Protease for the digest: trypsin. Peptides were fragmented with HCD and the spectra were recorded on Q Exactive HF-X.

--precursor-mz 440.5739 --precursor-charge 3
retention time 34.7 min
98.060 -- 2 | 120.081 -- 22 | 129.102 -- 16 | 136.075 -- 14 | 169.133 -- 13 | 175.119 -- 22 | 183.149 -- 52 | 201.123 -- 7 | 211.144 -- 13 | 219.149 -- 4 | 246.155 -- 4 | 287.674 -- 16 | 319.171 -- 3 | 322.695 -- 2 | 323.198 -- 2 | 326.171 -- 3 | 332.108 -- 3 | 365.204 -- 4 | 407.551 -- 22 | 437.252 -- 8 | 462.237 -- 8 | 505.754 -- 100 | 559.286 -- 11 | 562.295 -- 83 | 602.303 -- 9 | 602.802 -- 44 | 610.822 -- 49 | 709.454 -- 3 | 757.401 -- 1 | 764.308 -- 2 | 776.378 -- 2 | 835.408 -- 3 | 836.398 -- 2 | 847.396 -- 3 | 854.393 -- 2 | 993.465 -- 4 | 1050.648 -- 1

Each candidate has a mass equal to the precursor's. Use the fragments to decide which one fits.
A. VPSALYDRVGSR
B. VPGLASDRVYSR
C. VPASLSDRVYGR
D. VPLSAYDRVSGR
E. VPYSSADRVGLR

Candidate D: VPLSAYDRVSGR.

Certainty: 99%
Fragment ions: 505.754 -> y9^2+, 562.295 -> y10^2+, 183.149 -> int PL-CO, 610.822 -> y11^2+, 407.551 -> y11^3+, 175.119 -> y1, 287.674 -> y5^2+, 136.075 -> Y immonium, 169.133 -> a2, 211.144 -> int PL, 602.303 -> y11-NH3^2+, 462.237 -> y8^2+, 201.123 -> int LS, 993.465 -> y9-NH3, 319.171 -> y3, 835.408 -> y7-NH3